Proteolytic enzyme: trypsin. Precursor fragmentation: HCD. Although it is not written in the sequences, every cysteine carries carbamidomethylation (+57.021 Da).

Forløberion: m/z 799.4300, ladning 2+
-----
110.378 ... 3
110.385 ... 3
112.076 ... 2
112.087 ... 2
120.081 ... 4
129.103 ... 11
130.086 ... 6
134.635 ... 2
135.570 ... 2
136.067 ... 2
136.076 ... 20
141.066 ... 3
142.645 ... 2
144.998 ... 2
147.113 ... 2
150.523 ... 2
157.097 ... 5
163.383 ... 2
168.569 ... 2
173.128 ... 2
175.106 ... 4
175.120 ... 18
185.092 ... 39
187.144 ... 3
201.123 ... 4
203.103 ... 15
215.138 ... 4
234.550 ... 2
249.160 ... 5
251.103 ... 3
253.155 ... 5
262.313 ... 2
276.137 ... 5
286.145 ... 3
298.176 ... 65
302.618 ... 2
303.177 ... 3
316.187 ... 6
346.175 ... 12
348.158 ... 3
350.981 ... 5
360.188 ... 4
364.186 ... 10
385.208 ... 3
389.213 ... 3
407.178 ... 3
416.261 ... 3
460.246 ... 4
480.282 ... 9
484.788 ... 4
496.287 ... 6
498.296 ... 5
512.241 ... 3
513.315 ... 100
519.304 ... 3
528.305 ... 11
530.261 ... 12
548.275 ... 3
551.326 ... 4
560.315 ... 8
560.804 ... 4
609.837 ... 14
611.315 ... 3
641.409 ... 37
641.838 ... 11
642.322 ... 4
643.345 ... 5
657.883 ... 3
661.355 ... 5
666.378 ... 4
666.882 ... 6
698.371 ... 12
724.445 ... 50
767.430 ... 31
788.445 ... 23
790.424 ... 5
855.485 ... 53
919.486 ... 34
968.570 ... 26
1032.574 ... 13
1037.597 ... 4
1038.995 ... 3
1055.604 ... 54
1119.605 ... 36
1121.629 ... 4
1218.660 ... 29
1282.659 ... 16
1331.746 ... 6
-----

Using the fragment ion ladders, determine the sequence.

Precursor m/z = 799.4300, charge = 2+, neutral mass = 1596.845 Da.

y ladder from the C-terminus, baseline water + proton = 19.018:
y1 175.120: +156.102 = R
y2 303.177: +128.057 = Q
y3 416.261: +113.084 = L/I
y4 513.315: +97.054 = P
y5 641.409: +128.094 = K
y6 788.445: +147.036 = M(+15.99)
y7 919.486: +131.041 = M
y8 1032.574: +113.088 = L/I
y9 1119.605: +87.031 = S
y10 1282.659: +163.054 = Y
Mass difference, last y ion to MH+: 315.19 = an unresolved gap

b series, reading in from the N-terminus, initial value a proton (1.007):
b2 203.103: +202.096 = a gap consistent with A + M, or T + T
b3 316.187: +113.084 = L/I

The steps fix <202.096>LYSLMM(+15.99)KPLQR, where a mass stands for residues that they leave open. Read L as L or I.

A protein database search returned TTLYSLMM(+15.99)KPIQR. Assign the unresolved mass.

202.096 = TT (calculated 202.095)
Peptide mass: 1596.837 Da (calculated).

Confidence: 0.90
Assignments: {"immonium R-NH3": 112.087, "immonium Y": 136.076, "SL-CO internal": 173.128, "a2+": 175.106, "y1+": 175.120, "b2-H2O+": 185.092, "TL-CO internal": 187.144, "SL internal": 201.123, "b2+": 203.103, "TL internal": 215.138, "YS internal": 251.103, "M(+15.99)K internal": 276.137, "b3-H2O+": 298.176, "y2+": 303.177, "b3+": 316.187, "LYS-H2O internal": 346.175, "LYS internal": 364.186, "MM(+15.99)K internal": 407.178, "y3+": 416.261, "y7++": 460.246, "y4-NH3+": 496.287, "y4+": 513.315, "b5-H2O+": 548.275, "y10-CH4SO++": 609.837, "y5+": 641.409, "y10++": 641.838, "b6-H2O+": 661.355, "y11-CH4SO++": 666.378, "y11-CH4SO++ iso1": 666.882, "y11++": 698.371, "y6-CH4SO+": 724.445, "prec-CH4SO++": 767.430, "y6+": 788.445, "prec-H2O++": 790.424, "y7-CH4SO+": 855.485, "y7+": 919.486, "y8-CH4SO+": 968.570, "y8+": 1032.574, "y9-CH4SO+": 1055.604, "y9+": 1119.605, "y10-CH4SO+": 1218.660, "y10+": 1282.659, "y11-CH4SO+": 1331.746}